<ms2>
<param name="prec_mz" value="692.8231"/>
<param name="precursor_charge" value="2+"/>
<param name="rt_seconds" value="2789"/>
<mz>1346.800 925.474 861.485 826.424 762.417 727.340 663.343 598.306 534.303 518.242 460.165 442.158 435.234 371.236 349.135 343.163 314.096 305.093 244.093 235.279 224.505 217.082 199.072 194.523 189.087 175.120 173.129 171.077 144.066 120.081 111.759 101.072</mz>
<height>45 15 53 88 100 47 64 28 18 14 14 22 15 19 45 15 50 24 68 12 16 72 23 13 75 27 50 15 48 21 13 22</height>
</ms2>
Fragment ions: y(6)-CH4SO (762.417); y(6) (826.424); a(2) (189.087); b(2) (217.082); internal DQ (244.093); y(5)-CH4SO (663.343); y(7)-CH4SO (861.485); b(3)-H2O (314.096); y(5) (727.340); y(4) (598.306); y(1) (175.120); b(2)-H2O (199.072); immonium Q (101.072); b(4)-H2O (442.158); y(4)-CH4SO (534.303); y(3) (435.234); y(7) (925.474); internal DQV (343.163); b(4) (460.165)
First choice: DTDQVVEYLM[Oxidation]R (confidence 0.99)
Elemental formula: C58H93N15O22S
Calculated mass: 1383.6340 Da
From protein: Pentafunctional AROM polypeptide (SMACR_02366, A0A8S8ZL03)
Residues: 966-976
Organism: Sordaria macrospora

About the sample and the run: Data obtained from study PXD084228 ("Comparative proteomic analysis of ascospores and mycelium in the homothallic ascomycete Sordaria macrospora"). Source organism: Sordaria macrospora. Sample details: genotype: wild type; medium: SWG medium. The digesting enzyme was trypsin. MS/MS on Q Exactive HF, fragmentation by HCD.